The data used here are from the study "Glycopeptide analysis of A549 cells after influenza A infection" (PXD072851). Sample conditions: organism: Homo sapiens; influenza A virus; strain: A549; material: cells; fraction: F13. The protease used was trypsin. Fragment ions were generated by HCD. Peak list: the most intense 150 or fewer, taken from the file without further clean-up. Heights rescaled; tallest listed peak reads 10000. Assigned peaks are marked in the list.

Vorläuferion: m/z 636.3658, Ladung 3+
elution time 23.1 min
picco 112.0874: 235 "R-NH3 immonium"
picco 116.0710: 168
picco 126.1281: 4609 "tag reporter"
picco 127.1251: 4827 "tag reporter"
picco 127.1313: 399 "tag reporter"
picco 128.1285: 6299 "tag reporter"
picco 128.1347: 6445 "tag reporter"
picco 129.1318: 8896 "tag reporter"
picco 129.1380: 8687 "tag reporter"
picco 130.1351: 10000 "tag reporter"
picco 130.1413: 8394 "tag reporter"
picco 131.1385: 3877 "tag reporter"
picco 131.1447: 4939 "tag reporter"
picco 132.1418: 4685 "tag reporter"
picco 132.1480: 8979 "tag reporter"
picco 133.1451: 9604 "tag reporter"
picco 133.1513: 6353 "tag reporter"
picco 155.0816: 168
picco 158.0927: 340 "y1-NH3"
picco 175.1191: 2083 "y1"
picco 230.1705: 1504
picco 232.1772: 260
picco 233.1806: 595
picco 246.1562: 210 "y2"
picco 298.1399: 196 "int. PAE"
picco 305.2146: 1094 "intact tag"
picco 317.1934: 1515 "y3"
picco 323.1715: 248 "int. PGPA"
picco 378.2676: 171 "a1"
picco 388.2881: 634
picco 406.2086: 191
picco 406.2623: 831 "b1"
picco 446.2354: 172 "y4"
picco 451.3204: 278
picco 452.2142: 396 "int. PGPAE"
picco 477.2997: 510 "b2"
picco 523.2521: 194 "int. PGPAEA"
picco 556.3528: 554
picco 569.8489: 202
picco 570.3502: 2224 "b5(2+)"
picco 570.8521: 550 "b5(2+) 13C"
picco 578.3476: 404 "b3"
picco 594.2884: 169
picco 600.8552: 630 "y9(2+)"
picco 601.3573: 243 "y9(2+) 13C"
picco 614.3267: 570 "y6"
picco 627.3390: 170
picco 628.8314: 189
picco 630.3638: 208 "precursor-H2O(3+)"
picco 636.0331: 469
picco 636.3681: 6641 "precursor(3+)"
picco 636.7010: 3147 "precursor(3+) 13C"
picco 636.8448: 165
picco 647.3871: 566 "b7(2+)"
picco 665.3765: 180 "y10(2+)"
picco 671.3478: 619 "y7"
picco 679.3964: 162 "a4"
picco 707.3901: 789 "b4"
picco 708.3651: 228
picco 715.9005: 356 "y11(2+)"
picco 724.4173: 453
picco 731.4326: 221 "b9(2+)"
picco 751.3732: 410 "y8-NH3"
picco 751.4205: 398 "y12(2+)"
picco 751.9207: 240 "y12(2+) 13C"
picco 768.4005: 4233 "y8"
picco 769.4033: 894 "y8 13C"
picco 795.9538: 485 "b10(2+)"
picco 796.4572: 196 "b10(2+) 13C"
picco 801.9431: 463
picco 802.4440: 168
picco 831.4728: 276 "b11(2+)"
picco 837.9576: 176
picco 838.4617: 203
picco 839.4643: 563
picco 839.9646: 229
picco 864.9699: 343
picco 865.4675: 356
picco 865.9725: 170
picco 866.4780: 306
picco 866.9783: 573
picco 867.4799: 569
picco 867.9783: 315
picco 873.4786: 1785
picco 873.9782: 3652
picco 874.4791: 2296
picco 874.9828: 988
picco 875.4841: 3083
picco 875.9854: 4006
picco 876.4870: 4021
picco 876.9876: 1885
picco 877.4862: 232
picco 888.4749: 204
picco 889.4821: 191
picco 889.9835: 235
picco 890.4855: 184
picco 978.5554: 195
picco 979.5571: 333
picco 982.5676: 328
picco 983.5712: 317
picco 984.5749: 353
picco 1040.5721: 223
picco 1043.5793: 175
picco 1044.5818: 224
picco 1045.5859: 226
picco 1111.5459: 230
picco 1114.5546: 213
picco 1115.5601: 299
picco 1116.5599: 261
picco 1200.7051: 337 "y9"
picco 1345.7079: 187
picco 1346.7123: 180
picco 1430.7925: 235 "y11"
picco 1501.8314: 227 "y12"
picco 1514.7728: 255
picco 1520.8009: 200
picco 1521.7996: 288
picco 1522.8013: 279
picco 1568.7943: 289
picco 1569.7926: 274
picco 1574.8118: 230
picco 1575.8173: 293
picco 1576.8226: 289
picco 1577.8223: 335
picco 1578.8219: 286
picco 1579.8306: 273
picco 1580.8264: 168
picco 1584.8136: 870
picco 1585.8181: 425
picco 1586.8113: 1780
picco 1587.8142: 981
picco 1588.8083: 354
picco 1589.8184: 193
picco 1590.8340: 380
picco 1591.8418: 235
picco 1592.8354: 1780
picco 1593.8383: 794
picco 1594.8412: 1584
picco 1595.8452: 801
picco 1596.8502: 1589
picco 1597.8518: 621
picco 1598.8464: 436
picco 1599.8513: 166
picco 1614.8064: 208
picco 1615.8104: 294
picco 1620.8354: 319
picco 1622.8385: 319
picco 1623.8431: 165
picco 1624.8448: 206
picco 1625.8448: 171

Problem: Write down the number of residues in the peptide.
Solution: Residue count: 13.

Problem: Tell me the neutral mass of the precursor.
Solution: By the relation M = (m/z − 1.00728) × 3, M is 1906.076 Da.

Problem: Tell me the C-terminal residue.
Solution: R, arginine.

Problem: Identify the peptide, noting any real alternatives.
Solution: [TMTpro]-TATEK[TMTpro]PGPAEAAR
ID confidence: confident
Alternative assignments: none

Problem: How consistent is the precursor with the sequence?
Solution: The theoretical m/z is 636.3662, which gives an error of -0.7 ppm.